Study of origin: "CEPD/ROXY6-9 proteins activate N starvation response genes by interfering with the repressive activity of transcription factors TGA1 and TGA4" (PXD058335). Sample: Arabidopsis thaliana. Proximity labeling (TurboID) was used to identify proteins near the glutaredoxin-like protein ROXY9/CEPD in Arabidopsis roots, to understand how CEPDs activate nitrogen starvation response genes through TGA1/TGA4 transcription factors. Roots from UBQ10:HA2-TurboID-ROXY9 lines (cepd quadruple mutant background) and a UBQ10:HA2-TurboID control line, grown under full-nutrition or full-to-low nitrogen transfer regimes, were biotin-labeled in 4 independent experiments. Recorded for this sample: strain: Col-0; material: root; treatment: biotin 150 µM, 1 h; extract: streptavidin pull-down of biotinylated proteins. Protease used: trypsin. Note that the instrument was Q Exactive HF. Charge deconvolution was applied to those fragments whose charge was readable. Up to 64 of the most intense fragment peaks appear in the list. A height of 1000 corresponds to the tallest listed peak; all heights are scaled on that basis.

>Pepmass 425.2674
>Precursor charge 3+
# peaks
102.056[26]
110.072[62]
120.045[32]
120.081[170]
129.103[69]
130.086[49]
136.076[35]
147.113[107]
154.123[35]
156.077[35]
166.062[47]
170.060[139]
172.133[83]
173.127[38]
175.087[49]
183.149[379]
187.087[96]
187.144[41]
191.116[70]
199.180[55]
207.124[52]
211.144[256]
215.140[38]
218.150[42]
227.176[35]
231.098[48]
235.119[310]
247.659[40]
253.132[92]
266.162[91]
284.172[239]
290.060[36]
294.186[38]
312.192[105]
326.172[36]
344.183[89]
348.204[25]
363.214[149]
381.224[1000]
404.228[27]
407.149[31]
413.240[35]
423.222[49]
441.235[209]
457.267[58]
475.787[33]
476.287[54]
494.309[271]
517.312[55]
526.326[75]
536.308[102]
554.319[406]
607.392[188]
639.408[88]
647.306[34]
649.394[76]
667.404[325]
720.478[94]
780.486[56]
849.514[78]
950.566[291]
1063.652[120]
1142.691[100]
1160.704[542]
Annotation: y3 (381.224), y10 (1160.704), b5 (554.319), a2 (183.149), b6 (667.404), internal PH (235.119), y8 (950.566), y4 (494.309), b2 (211.144), y2 (284.172), internal PLTE (441.235), y5 (607.392), y3-H2O (363.214), y9 (1063.652), y1 (147.113), internal PLT (312.192), b5-H2O (536.308), y10-H2O (1142.691), y6 (720.478), y2-H2O (266.162), internal LTE (344.183), a6 (639.408), y7 (849.514), b6-H2O (649.394), a5 (526.326), y3 2+ (191.116), y1-H2O (129.103), immonium H (110.072), internal LTEL (457.267), b7 (780.486), internal LL-CO (199.180), internal PH-CO (207.124), y1-NH3 (130.086), internal TE (231.098), internal LT-CO (187.144), y4 2+ (247.659), internal LT (215.140), internal LTE-H2O (326.172), internal LL (227.176), y8 2+ (475.787), immonium E (102.056), internal LPH (348.204)
Shortlist: {"IPLTELLLPHK": "99%"}
Modified residues: none
Calculated monoisotopic mass: 1272.7806 Da
Mass error: -0.1 ppm
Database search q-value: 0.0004
Measured neutral mass: 1272.780 Da